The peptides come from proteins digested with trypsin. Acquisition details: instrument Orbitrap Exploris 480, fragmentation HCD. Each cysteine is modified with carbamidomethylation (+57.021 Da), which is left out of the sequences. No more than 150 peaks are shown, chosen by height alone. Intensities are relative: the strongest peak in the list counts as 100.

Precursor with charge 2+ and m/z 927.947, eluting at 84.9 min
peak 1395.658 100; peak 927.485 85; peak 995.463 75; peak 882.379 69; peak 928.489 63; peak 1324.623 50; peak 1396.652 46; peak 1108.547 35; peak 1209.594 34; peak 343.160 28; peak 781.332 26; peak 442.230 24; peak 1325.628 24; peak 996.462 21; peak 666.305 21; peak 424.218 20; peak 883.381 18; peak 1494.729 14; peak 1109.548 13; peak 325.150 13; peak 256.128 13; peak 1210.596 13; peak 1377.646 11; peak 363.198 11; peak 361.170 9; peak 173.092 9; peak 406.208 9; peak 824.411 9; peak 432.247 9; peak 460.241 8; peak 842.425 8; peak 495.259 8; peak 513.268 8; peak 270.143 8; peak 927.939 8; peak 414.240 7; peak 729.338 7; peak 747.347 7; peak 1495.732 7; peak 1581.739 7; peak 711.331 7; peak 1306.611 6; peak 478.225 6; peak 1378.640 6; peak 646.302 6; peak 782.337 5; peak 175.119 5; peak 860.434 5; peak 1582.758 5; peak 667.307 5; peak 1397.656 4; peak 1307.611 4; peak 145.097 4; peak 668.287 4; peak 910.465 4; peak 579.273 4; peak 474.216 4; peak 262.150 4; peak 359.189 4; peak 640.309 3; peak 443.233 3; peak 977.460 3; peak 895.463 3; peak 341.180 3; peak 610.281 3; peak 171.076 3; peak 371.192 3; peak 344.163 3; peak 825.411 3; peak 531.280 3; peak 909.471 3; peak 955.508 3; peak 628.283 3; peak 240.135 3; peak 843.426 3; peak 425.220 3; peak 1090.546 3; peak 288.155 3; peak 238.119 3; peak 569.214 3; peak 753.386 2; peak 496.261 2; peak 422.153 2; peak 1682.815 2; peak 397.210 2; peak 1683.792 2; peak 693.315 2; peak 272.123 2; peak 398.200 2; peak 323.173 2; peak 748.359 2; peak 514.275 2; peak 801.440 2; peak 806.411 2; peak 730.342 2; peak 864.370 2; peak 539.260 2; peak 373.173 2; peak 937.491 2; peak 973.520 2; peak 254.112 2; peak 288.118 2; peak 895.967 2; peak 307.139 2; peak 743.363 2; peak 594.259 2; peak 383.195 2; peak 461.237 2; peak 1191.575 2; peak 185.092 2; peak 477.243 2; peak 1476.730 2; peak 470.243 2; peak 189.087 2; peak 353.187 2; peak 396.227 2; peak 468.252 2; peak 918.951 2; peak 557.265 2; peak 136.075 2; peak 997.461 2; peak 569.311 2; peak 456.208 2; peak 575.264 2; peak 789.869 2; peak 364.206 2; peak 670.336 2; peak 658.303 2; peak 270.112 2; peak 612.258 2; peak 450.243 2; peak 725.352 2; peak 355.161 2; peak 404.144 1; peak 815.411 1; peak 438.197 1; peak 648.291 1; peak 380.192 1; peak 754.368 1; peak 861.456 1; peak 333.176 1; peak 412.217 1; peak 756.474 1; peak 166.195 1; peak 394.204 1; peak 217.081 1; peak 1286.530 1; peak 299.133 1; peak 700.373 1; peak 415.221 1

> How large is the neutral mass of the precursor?
1853.879 Da, from (m/z − 1.00728) × 2.

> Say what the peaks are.
y1+ 175.119 | y2+ 262.150 | y3+ 363.198 | y4+ 478.225 | y5+ 579.273 | y6+ 666.305 | y7+ 781.332 | y8+ 882.379 | y9+ 995.463 | y10+ 1108.547 | y11+ 1209.594 | y12+ 1324.623 | y13+ 1395.658 | y14+ 1494.729 | y16+ 1682.815 | b2+ 173.092 | b4+ 361.170 | b5+ 460.241 | b6+ 531.280 | b7+ 646.302 | b8+ 747.347 | b9+ 860.434 | b10+ 973.520 | y6-H2O+ 648.291 | y8-H2O+ 864.370 | y9-H2O+ 977.460 | y10-H2O+ 1090.546 | y11-H2O+ 1191.575 | y12-H2O+ 1306.611 | y13-H2O+ 1377.646 | b3-H2O+ 256.128 | b4-H2O+ 343.160 | b5-H2O+ 442.230 | b6-H2O+ 513.268 | b8-H2O+ 729.338 | b9-H2O+ 842.425 | b10-H2O+ 955.508 | a2+ 145.097 | a4+ 333.176 | a5+ 432.247 | parent-H2O++ 918.951 | int TS-H2O 171.076 | int TS 189.087 | int DT 217.081 | int TSV-H2O 270.143 | int ADT 288.118 | int TSV 288.155 | int TSVA 359.189 | int SVAD 373.173 | b4-H2O+ M+1 344.163 | b5-H2O+ M+1 443.233 | b6-H2O+ M+1 514.275 | y6+ M+1 667.307 | b8-H2O+ M+1 730.342 | y7+ M+1 782.337 | b9-H2O+ M+1 843.426 | y8+ M+1 883.381 | y9+ M+1 996.462 | y9+ M+2 997.461 | y10+ M+1 1109.548 | y11+ M+1 1210.596 | y12-H2O+ M+1 1307.611 | y12+ M+1 1325.628 | y13-H2O+ M+1 1378.640 | y13+ M+1 1396.652 | y13+ M+2 1397.656 | y14+ M+1 1495.732

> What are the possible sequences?
ATTSVADTLLTDSTDTSR (99%)

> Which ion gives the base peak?
The peak at m/z 1395.658 is assigned to y13+, which represents the last 13 residues (ADTLLTDSTDTSR), charge 1+.

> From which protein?
LPS-assembly lipoprotein (RL4733, Q1MA24, Rhizobium johnstonii), residues 70 to 87; number of other genes with the same peptide: 2.

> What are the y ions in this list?
y1, y2, y3, y4, y5, y6, y7, y8, y9, y10, y11, y12, y13, y14 and y16.

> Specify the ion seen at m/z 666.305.
At m/z 666.305 the ion is y6+, which denotes the last 6 residues (STDTSR), charge 1+.